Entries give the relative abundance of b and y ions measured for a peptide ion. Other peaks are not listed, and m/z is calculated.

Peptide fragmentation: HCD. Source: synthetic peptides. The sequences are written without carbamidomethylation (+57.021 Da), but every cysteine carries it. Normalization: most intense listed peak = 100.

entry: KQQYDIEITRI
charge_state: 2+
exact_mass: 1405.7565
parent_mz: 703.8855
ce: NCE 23
#mz,I(rel),annotation
132.102,5,y1
257.161,25,b2
288.203,12,y2
385.219,19,b3
389.251,17,y3
502.335,35,y4
548.283,11,b4
638.338,55,b10++
639.838,72,y10++
663.310,40,b5
744.461,66,y6
776.394,8,b6
859.488,40,y7
905.436,24,b7
1018.520,15,b8
1022.552,63,y8
1150.610,100,y9
1278.669,44,y10

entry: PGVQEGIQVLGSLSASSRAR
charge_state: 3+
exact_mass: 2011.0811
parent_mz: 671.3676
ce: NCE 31
#mz,I(rel),annotation
155.081,40,b2
175.119,10,y1
254.150,29,b3
382.208,18,b4
496.268,6,y10++
511.251,15,b5
552.810,9,y11++
602.344,13,y12++
666.373,47,y13++
722.915,14,y14++
751.426,100,y15++
815.947,68,y16++
879.977,82,y17++
929.511,18,y18++
958.021,57,y19++

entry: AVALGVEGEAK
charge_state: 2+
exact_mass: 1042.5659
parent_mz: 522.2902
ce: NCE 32
#mz,I(rel),annotation
147.113,14,y1
171.113,66,b2
218.150,8,y2
242.150,72,b3
347.193,3,y3
355.234,3,b4
401.719,6,y8++
404.214,14,y4
412.255,4,b5
486.772,2,y10++
533.257,19,y5
632.325,14,y6
689.346,100,y7
802.430,34,y8
873.468,71,y9

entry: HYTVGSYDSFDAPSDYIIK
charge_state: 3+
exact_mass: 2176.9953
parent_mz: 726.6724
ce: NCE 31
#mz,I(rel),annotation
147.113,12,y1
260.197,11,y2
301.130,24,b2
373.281,6,y3
402.177,7,b3
418.232,36,y7++
453.750,2,y8++
501.246,18,b4
505.714,10,b9++
536.344,13,y4
558.267,15,b5
645.299,38,b6
651.371,5,y5
738.403,12,y6
808.362,17,b7
835.456,100,y7
906.493,26,y8
923.389,36,b8
1010.421,22,b9
1021.520,44,y9
1157.490,2,b10
1168.589,8,y10
1272.517,7,b11
1343.554,5,b12

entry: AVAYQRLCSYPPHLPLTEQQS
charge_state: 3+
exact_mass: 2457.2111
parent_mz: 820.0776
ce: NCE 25
#mz,I(rel),annotation
171.113,24,b2
234.108,33,y2
242.150,8,b3
362.167,5,y3
623.825,6,y11++
772.377,7,b13++
802.394,45,y7
828.919,16,b14++
933.988,35,b16++
984.512,26,b17++
1049.033,78,b18++
1049.520,100,b9
1113.062,71,b19++
1144.560,9,y19++
1212.583,26,b10

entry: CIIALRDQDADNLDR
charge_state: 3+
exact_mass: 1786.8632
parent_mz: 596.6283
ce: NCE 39
#mz,I(rel),annotation
175.119,95,y1
274.122,36,b2
290.146,7,y2
387.206,5,b3
403.230,6,y3
458.243,1,b4
517.273,67,y4
609.279,6,y10++
632.300,10,y5
665.821,14,y11++
693.328,2,b12++
701.339,50,y12++
703.337,48,y6
749.870,4,b13++
757.882,100,y13++
814.424,16,y14++
818.364,12,y7
946.422,12,y8
1061.449,16,y9
1085.541,3,b9
1385.648,1,b12

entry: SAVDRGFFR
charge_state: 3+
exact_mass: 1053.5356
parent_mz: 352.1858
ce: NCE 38
#mz,I(rel),annotation
159.076,33,b2
175.119,100,y1
322.187,21,y2
341.693,89,y5++
373.172,1,b4
399.206,39,y6++
448.741,66,y7++
469.256,16,y3
484.259,29,y8++
526.277,97,y4
586.294,1,b6
880.431,2,b8

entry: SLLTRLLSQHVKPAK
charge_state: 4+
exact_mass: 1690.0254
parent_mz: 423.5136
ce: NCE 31
#mz,I(rel),annotation
147.113,17,y1
201.123,19,b2
218.150,3,y2
315.203,17,y3
340.216,8,y6++
342.724,1,b6++
374.233,4,y10+++
404.245,3,y7++
426.266,2,y11+++
443.298,10,y4
447.761,4,y8++
459.949,19,y12+++
491.968,36,b13+++
497.644,100,y13+++
504.303,2,y9++
535.338,10,y14+++
542.366,10,y5
560.846,1,y10++
571.356,4,b5
679.425,9,y6
684.440,5,b6
689.420,3,y12++
894.516,1,y8

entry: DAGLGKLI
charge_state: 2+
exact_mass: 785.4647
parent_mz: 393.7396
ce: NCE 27
#mz,I(rel),annotation
132.102,20,y1
187.071,100,b2
244.093,69,b3
245.186,17,y2
272.197,7,y5++
300.708,2,y6++
336.226,2,y7++
357.177,7,b4
373.281,13,y3
414.198,5,b5
430.302,83,y4
542.293,6,b6
543.386,16,y5
600.408,83,y6
655.377,15,b7
671.445,2,y7